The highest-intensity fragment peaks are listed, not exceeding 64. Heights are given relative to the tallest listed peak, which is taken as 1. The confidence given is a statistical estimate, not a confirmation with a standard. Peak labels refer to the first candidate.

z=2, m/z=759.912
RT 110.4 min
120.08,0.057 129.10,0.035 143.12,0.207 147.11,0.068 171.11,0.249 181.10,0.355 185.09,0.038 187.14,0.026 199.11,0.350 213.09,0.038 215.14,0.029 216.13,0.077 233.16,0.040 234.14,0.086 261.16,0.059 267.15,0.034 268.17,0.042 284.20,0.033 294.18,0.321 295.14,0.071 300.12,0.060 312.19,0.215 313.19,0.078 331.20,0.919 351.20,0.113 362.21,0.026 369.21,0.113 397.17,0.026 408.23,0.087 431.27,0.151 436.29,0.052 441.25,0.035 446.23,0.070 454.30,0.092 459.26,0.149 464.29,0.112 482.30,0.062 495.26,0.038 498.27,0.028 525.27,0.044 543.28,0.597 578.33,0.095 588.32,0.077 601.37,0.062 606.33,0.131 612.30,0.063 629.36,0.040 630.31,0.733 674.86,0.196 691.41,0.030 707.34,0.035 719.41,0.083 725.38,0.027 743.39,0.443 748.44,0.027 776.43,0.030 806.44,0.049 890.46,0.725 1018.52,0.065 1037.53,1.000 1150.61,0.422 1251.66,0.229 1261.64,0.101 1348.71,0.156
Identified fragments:
m/z 147.11: y1
m/z 234.14: y2
m/z 331.20: y3
m/z 446.23: y4
m/z 543.28: y5
m/z 630.31: y6
m/z 743.39: y7
m/z 890.46: y8
m/z 1037.53: y9
m/z 1150.61: y10
m/z 1251.66: y11
m/z 1348.71: y12
m/z 674.86: y12^2
m/z 171.11: b2
m/z 268.17: b3
m/z 369.21: b4
m/z 482.30: b5
m/z 629.36: b6
m/z 776.43: b7
m/z 129.10: y1-H2O
m/z 216.13: y2-H2O
m/z 313.19: y3-H2O
m/z 525.27: y5-H2O
m/z 612.30: y6-H2O
m/z 725.38: y7-H2O
m/z 351.20: b4-H2O
m/z 464.29: b5-H2O
m/z 143.12: a2
m/z 454.30: a5
m/z 601.37: a6
m/z 748.44: a7
m/z 181.10: PT-H2O internal
m/z 185.09: SP internal
m/z 187.14: TL-CO internal
m/z 199.11: PT internal
m/z 213.09: PD internal
m/z 215.14: TL internal
m/z 233.16: LF-CO internal
m/z 261.16: LF internal
m/z 267.15: FF-CO internal
m/z 294.18: LPT-H2O internal
m/z 295.14: FF internal
m/z 300.12: SPD internal
m/z 312.19: LPT internal
m/z 362.21: TLF internal
m/z 397.17: SPDP internal
m/z 408.23: LFF internal
m/z 459.26: PTLF internal
m/z 495.26: FFIS internal
m/z 606.33: PTLFF internal
m/z 719.41: PTLFFI internal
m/z 120.08: imm(F)
ID: GLPTLFFISPDPSK
Probability: 0.99
Formula: C73H111N15O20 | Monoisotopic mass: 1517.8130 Da | Bond coverage: 12 of 13 | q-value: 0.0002 | Measured neutral mass: 1517.809 Da

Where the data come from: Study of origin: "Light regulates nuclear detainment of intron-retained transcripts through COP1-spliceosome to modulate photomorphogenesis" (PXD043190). Taxon: Arabidopsis thaliana. The study asks how light and the E3 ligase COP1 control intron retention and nuclear detainment of intron-retained transcripts through the spliceosome during Arabidopsis seedling photomorphogenesis. For this proteomics part, tagged dominant cop1-6 suppressor proteins (DCS1–DCS6) were immunoprecipitated from overexpression lines, and co-purified proteins were identified to define the DCS interactomes and their links to the spliceosome. Sample conditions: genotype: DCS3 overexpression (HA tag); treatment: immunoprecipitation bait DCS3 (HA tag). Peptides were generated by digestion with trypsin. Acquired on Orbitrap Fusion with HCD.